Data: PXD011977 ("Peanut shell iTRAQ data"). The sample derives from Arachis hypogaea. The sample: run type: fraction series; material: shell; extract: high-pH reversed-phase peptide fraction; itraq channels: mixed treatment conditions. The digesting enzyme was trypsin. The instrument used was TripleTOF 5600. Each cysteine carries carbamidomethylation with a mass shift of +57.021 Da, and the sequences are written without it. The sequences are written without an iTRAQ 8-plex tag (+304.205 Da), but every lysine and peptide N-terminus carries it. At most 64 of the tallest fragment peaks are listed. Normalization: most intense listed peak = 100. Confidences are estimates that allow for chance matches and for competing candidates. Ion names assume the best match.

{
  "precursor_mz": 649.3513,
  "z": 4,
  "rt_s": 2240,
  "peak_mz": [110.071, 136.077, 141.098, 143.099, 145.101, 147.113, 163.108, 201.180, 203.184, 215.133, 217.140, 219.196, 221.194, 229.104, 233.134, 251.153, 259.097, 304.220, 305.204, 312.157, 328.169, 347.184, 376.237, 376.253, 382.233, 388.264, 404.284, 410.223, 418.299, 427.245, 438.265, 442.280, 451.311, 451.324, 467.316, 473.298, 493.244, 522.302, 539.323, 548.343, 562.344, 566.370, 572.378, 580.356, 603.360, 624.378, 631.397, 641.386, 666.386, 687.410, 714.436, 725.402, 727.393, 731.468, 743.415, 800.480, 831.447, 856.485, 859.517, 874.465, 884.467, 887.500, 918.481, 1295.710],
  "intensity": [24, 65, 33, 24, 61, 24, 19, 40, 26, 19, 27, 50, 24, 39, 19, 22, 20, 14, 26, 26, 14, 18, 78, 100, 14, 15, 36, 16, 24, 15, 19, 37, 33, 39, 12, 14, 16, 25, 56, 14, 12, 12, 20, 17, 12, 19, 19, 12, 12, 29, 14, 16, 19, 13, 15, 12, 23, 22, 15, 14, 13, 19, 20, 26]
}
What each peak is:
110.07  immonium H
136.08  immonium Y
312.16  int PVD
376.25  b1
451.32  y1
473.30  b2
562.34  y2-H2O
572.38  b3
580.36  y2
687.41  b4
725.40  y3-H2O
743.42  y3
800.48  b5
856.49  y4-H2O
874.47  y4
Suggested sequence: APVDLTTLQLHNLMYEK
P(correct): 99%
Runners-up: -
Modified residues: only the fixed ones
Calculated monoisotopic mass: 2593.4399 Da
Share of listed intensity explained: 26%
Bond coverage: 9 of 16
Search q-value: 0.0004
Source protein: THO complex subunit 5B (Ahy_A07g034219, A0A445CBI3)
Precursor neutral mass: 2593.376 Da
Residues whose order the peaks leave open: T6-L13